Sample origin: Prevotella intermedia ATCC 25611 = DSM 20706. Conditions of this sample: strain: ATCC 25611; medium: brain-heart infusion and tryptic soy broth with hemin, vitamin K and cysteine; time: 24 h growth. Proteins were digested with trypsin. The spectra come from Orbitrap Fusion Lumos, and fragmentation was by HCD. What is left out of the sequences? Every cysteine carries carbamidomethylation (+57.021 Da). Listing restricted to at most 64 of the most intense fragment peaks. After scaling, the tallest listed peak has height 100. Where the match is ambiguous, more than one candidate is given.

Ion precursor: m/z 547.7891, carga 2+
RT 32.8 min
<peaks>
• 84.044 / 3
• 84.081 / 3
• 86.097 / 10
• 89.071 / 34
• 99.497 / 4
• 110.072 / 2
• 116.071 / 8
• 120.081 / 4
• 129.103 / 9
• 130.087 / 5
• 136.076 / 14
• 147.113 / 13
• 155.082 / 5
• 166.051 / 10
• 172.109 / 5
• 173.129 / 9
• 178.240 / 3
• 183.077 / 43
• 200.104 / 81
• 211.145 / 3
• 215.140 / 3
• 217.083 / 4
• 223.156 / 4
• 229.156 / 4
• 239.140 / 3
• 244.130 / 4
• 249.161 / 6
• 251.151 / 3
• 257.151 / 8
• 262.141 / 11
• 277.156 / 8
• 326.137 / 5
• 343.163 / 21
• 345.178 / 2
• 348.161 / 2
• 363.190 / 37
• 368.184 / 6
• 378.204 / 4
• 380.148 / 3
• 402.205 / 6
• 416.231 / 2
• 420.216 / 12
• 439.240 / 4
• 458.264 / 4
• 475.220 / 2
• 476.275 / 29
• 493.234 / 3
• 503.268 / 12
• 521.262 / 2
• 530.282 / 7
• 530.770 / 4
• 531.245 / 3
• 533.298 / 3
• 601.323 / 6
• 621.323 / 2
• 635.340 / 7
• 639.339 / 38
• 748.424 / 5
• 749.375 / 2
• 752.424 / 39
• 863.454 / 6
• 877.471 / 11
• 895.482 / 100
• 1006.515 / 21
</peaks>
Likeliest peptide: AQE[Methyl]LYLTDK (probable, 90%)
Modified residues: methylation on E3 | Calculated monoisotopic mass: 1093.5655 Da | Matched intensity: 80% | Observed mass: 1093.564 Da | Order not shown by the fragments: A1-Q2
Explained peaks: imm. Q-NH3 at 84.04, imm. K-NH3 at 84.08, imm. L/I at 86.10, y1-H2O at 129.10, y1-NH3 at 130.09, imm. Y at 136.08, y1 at 147.11, a2 at 172.11, b2-NH3 at 183.08, b2 at 200.10, int. LT at 215.14, int. TD at 217.08, int. E[Methyl]L-CO at 229.16, int. E[Methyl]L-H2O at 239.14, y2-H2O at 244.13, int. LY-CO at 249.16, int. E[Methyl]L at 257.15, y2 at 262.14, int. LY at 277.16, b3-NH3 at 326.14, b3 at 343.16, y3-H2O at 345.18, y3 at 363.19, int. YLT at 378.20, int. E[Methyl]LY-H2O at 402.21, int. E[Methyl]LY at 420.22, y7-H2O++ at 439.24, y4-H2O at 458.26, y4 at 476.28, int. YLTD at 493.23, y8-H2O++ at 503.27, int. E[Methyl]LYL at 533.30, y5-H2O at 621.32, y5 at 639.34, y6 at 752.42, y7-H2O at 877.47, y7 at 895.48, y8-NH3 at 1006.52